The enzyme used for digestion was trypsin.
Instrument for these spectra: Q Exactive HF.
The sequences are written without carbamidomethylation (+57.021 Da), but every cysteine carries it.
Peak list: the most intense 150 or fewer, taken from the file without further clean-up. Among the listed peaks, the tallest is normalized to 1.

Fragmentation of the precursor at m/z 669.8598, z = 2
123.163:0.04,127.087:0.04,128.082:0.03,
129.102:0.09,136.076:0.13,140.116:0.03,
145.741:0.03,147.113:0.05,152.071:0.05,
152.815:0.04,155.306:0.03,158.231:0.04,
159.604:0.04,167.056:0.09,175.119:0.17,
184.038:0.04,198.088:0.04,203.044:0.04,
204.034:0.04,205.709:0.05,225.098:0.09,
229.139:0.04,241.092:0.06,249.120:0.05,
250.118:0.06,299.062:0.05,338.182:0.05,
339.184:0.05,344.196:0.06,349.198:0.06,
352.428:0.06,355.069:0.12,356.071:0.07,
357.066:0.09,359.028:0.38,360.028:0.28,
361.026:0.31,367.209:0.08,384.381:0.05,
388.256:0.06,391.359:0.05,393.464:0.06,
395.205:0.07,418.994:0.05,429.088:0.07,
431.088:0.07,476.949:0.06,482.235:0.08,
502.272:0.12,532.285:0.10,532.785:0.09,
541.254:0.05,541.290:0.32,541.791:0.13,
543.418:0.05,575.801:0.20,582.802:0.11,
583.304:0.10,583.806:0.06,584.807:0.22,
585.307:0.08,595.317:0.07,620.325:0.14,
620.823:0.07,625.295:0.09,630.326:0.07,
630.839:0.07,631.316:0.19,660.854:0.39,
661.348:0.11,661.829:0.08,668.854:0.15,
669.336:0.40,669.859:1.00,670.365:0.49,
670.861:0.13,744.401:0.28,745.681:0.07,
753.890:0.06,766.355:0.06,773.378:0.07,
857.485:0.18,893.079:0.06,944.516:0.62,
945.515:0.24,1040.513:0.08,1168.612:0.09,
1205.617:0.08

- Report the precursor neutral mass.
  M = (m/z − 1.00728) × 2 = 1337.705 Da.

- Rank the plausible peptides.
  VASHSLLENNVR
Assignment confidence: firm, 99%
Competing matches: -

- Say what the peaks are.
  669.86 precursor++ | 944.52 y_8 | 670.37 precursor++ isotope | 660.85 precursor-H2O++ | 541.29 y_9++ | 744.40 y_6 | 945.52 y_8 isotope | 584.81 y_10++ | 575.80 y_10-H2O++ | 631.32 y_5 | 857.49 y_7 | 175.12 y_1 | 620.33 y_11++ | 541.79 y_9++ isotope | 670.86 precursor++ 2nd isotope | 502.27 y_4 | 582.80 b_11++ | 583.30 b_11++ isotope | 532.29 y_9-H2O++ | 532.79 y_9-H2O++ isotope | 225.10 int(SH) | 1168.61 y_10 | 585.31 y_10++ isotope | 367.21 a_4 | 482.24 b_5 | 395.21 b_4 | 620.82 y_11++ isotope | 595.32 b_6 | 583.81 b_11++ 2nd isotope | 338.18 int(HSL)